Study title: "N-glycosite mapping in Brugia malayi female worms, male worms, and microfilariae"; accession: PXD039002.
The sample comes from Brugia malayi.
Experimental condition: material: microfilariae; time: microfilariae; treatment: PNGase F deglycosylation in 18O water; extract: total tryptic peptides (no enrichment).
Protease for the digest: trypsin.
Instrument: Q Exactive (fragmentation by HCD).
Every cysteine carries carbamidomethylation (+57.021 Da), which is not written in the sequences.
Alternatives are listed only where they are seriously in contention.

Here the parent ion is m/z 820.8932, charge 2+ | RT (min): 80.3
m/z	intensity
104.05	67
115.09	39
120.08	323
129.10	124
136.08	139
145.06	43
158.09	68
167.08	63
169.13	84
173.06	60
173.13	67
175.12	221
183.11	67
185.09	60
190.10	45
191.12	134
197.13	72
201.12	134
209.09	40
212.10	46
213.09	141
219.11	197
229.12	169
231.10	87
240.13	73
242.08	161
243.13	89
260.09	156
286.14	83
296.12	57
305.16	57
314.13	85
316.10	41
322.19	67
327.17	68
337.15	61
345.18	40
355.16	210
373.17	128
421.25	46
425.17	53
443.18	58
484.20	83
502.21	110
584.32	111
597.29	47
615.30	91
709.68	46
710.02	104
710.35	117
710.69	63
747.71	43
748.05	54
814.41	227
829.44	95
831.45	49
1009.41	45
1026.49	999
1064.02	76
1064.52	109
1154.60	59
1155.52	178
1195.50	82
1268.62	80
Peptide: IDGSLEPDTEYVFR
P(correct): 99%
Could also be: none in contention
Calculated mass: 1639.7730 Da | Precursor error: -0.7 ppm | Explained intensity: 61% | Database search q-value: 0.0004 | From protein: Uncharacterized protein (Bma-dig-1, A0A4E9F4E4) | Location: 1779-1792 | Protein's organism: Brugia malayi | Neutral mass: 1639.772 Da | Order not fixed by the main ion series: I1-D2, L5-E6, P7-D8, T9-E10
Explained peaks: {"y1": 175.12, "y2": 322.19, "y3": 421.25, "y4": 584.32, "y6": 814.41, "y8": 1026.49, "y10": 1268.62, "b2": 229.12, "b3": 286.14, "b4": 373.17, "b6": 615.30, "y1-NH3": 158.09, "y2-NH3": 305.16, "b4-H2O": 355.16, "b6-H2O": 597.29, "a2": 201.12, "a4": 345.18, "int(GS)": 145.06, "int(DG)": 173.06, "int(PD-CO)": 185.09, "int(PD)": 213.09, "int(TE)": 231.10, "int(DGS-H2O)": 242.08, "int(LE)": 243.13, "int(DGS)": 260.09, "int(PDT-H2O)": 296.12, "int(PDT)": 314.13, "int(EPDT)": 443.18, "imm F": 120.08, "imm Y": 136.08}